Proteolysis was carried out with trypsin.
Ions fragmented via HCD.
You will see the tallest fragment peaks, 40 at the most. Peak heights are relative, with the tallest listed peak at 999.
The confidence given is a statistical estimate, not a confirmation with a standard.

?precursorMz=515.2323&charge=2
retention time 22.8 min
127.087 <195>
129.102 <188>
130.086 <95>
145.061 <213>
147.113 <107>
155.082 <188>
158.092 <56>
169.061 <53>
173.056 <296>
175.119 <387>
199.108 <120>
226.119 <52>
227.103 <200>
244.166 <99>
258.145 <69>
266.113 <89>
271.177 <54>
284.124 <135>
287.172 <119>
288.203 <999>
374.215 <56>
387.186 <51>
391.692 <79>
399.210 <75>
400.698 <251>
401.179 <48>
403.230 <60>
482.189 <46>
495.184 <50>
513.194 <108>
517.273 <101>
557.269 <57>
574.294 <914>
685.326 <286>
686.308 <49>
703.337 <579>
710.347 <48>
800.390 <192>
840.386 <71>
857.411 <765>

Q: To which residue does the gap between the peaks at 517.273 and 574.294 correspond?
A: Gap 57.021: glycine (G), residue mass 57.021.

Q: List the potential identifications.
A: (carb)-EGPEGNDIR - 99%

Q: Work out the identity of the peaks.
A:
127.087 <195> int. GP-28
129.102 <188> n/a
130.086 <95> n/a
145.061 <213> a1
147.113 <107> n/a
155.082 <188> int. GP
158.092 <56> y1-17
169.061 <53> n/a
173.056 <296> b1
175.119 <387> y1
199.108 <120> int. PE-28
226.119 <52> n/a
227.103 <200> int. PE
244.166 <99> n/a
258.145 <69> n/a
266.113 <89> int. GPE-18
271.177 <54> y2-17
284.124 <135> int. GPE
287.172 <119> n/a
288.203 <999> y2
374.215 <56> n/a
387.186 <51> n/a
391.692 <79> y7-18^2+
399.210 <75> n/a
400.698 <251> y7^2+
401.179 <48> n/a
403.230 <60> y3
482.189 <46> n/a
495.184 <50> b5-18
513.194 <108> b5
517.273 <101> y4
557.269 <57> y5-17
574.294 <914> y5
685.326 <286> y6-18
686.308 <49> y6-17
703.337 <579> y6
710.347 <48> n/a
800.390 <192> y7
840.386 <71> y8-17
857.411 <765> y8

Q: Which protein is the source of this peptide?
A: AMP deaminase 2 (AMPD2, Q01433), residues 769 to 777; it is shared, with other genes numbering 1.

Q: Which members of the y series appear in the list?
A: y1, y2, y3, y4, y5, y6, y7 and y8.

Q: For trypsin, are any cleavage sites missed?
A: The peptide contains none.